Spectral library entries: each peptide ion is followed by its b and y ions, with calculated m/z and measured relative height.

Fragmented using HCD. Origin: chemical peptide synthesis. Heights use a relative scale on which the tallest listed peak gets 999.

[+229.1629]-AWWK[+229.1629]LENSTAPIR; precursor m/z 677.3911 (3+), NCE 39
- 1000.542|140 [y9]
- 887.458|110 [y8]
- 865.483|210 [y12++]
- 823.459|220 [b10++]
- 787.940|240 [b9++]
- 772.443|210 [y11++]
- 758.416|220 [y7]
- 737.416|160 [b8++]
- 693.900|200 [b7++]
- 679.404|90 [y10++]
- 673.366|130 [b3]
- 644.373|110 [y6]
- 636.879|220 [b6++]
- 572.358|160 [b5++]
- 557.341|90 [y5]
- 515.816|430 [b4++]
- 487.287|250 [b2]
- 456.293|100 [y4]
- 385.256|170 [y3]
- 301.207|460 [b1]
- 288.203|30 [y2]
- 175.119|999 [y1]

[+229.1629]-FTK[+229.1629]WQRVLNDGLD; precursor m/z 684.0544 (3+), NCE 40
- 902.517|792 [b11++]
- 874.006|999 [b10++]
- 837.462|138 [y12++]
- 816.493|310 [b9++]
- 786.938|103 [y11++]
- 702.929|138 [b7++]
- 653.395|276 [b6++]
- 575.345|517 [b5++]
- 511.315|758 [b4++]
- 478.286|138 [b2]
- 418.276|861 [b3++]
- 377.239|482 [b1]
- 247.129|241 [y2]
- 134.045|379 [y1]

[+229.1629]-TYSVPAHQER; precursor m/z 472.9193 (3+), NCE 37
- 848.472|60 [b6]
- 737.369|679 [y6]
- 680.382|300 [b4]
- 640.316|320 [y5]
- 581.313|999 [b3]
- 569.279|380 [y4]
- 494.281|410 [b2]
- 432.220|330 [y3]
- 369.188|250 [y6++]
- 331.218|140 [b1]
- 320.662|100 [y5++]
- 304.162|100 [y2]
- 285.143|370 [y4++]
- 175.119|350 [y1]

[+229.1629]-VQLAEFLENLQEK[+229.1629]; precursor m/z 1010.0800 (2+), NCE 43
- 1449.779|30 [y10]
- 1386.783|20 [b10]
- 1378.742|30 [y9]
- 1273.699|70 [b9]
- 1249.699|20 [y8]
- 1159.656|80 [b8]
- 1102.631|30 [y7]
- 1030.613|80 [b7]
- 989.547|70 [y6]
- 917.529|250 [b6]
- 860.504|120 [y5]
- 770.461|529 [b5]
- 746.461|100 [y4]
- 641.418|400 [b4]
- 633.377|190 [y3]
- 570.381|430 [b3]
- 505.318|210 [y2]
- 457.297|999 [b2]
- 376.276|400 [y1]
- 329.239|699 [b1]

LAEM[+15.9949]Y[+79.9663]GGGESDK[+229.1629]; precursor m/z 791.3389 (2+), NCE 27
- 1268.507|90 [y9]
- 1206.402|80 [b11]
- 1121.471|539 [y8]
- 1004.343|120 [b9]
- 878.442|999 [y7]
- 821.420|430 [y6]
- 818.279|100 [b7]
- 764.399|390 [y5]
- 761.258|170 [b6]
- 734.797|300 [y11++]
- 707.377|200 [y4]
- 704.236|500 [b5]
- 699.278|779 [y10++]
- 634.757|849 [y9++]
- 578.335|619 [y3]
- 561.239|80 [y8++]
- 491.303|290 [y2]
- 461.206|260 [b4]
- 376.276|420 [y1]
- 314.171|230 [b3]
- 185.128|180 [b2]

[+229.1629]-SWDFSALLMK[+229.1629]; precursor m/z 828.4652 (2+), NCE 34
- 1280.655|50 [b9]
- 1153.649|80 [y8]
- 1149.614|170 [b8]
- 1038.622|290 [y7]
- 1036.530|210 [b7]
- 923.446|220 [b6]
- 891.553|170 [y6]
- 852.409|170 [b5]
- 804.521|130 [y5]
- 765.377|140 [b4]
- 733.484|180 [y4]
- 620.400|340 [y3]
- 618.308|999 [b3]
- 507.316|430 [y2]
- 503.282|160 [b2]
- 376.276|539 [y1]
- 317.202|390 [b1]

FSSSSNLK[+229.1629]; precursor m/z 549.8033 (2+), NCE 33
- 951.531|60 [y7]
- 864.499|230 [y6]
- 777.467|230 [y5]
- 723.331|10 [b7]
- 690.435|370 [y4]
- 610.247|10 [b6]
- 603.403|380 [y3]
- 489.360|420 [y2]
- 476.269|20 [y7++]
- 432.753|10 [y6++]
- 389.237|20 [y5++]
- 376.276|999 [y1]
- 345.721|20 [y4++]
- 322.140|20 [b3]
- 235.108|220 [b2]

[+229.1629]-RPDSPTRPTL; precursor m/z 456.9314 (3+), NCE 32
- 771.436|230 [y7]
- 684.404|130 [y6]
- 598.351|10 [b3]
- 587.351|40 [y5]
- 520.296|20 [b7++]
- 486.303|10 [y4]
- 442.245|130 [b6++]
- 386.222|10 [y7++]
- 343.195|110 [b4++]
- 342.706|50 [y6++]
- 330.202|40 [y3]
- 299.679|999 [b3++]
- 233.150|10 [y2]
- 193.639|40 [b1++]
- 132.102|20 [y1]

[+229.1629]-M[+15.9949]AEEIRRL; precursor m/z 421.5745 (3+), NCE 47
- 448.243|60 [b2]
- 444.304|20 [y3]
- 443.759|210 [y7++]
- 408.240|50 [y6++]
- 377.206|170 [b1]
- 343.719|120 [y5++]
- 288.203|400 [y2]
- 279.198|619 [y4++]
- 222.656|999 [y3++]
- 132.102|40 [y1]

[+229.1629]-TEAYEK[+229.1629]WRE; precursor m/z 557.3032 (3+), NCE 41
- 1210.642|210 [y7]
- 1139.605|90 [y6]
- 976.541|130 [y5]
- 847.499|110 [y4]
- 823.404|549 [b5]
- 694.361|779 [b4]
- 683.874|290 [b7++]
- 605.825|370 [y7++]
- 590.834|729 [b6++]
- 570.306|80 [y6++]
- 531.298|999 [b3]
- 490.241|200 [y3]
- 460.260|759 [b2]
- 424.253|230 [y4++]
- 331.218|270 [b1]
- 304.162|110 [y2]
- 148.060|50 [y1]

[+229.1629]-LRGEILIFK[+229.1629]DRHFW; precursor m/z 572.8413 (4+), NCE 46
- 1024.672|50 [b7]
- 911.588|190 [b6]
- 822.516|140 [b10++]
- 802.469|50 [y10++]
- 798.503|160 [b5]
- 765.003|40 [b9++]
- 760.353|70 [y5]
- 745.927|120 [y9++]
- 689.385|120 [y8++]
- 685.419|170 [b4]
- 645.326|270 [y4]
- 632.843|130 [y7++]
- 600.714|60 [b11+++]
- 586.374|180 [b8++]
- 556.377|30 [b3]
- 548.680|549 [b10+++]
- 512.839|250 [b7++]
- 510.337|140 [b9+++]
- 499.355|100 [b2]
- 489.224|130 [y3]
- 456.297|629 [b6++]
- 399.755|290 [b5++]
- 352.166|180 [y2]
- 343.254|210 [b1]
- 343.213|999 [b4++]
- 278.692|60 [b3++]
- 250.181|280 [b2++]
- 205.097|350 [y1]

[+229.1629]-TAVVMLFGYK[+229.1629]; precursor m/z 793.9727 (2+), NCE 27
- 1256.727|230 [y9]
- 1211.670|170 [b9]
- 1185.690|280 [y8]
- 1086.622|509 [y7]
- 1048.606|200 [b8]
- 991.585|539 [b7]
- 987.553|689 [y6]
- 856.513|500 [y5]
- 844.516|799 [b6]
- 743.429|999 [y4]
- 731.432|619 [b5]
- 600.392|829 [b4]
- 596.361|729 [y3]
- 539.339|300 [y2]
- 501.323|889 [b3]
- 402.255|450 [b2]
- 376.276|809 [y1]
- 331.218|300 [b1]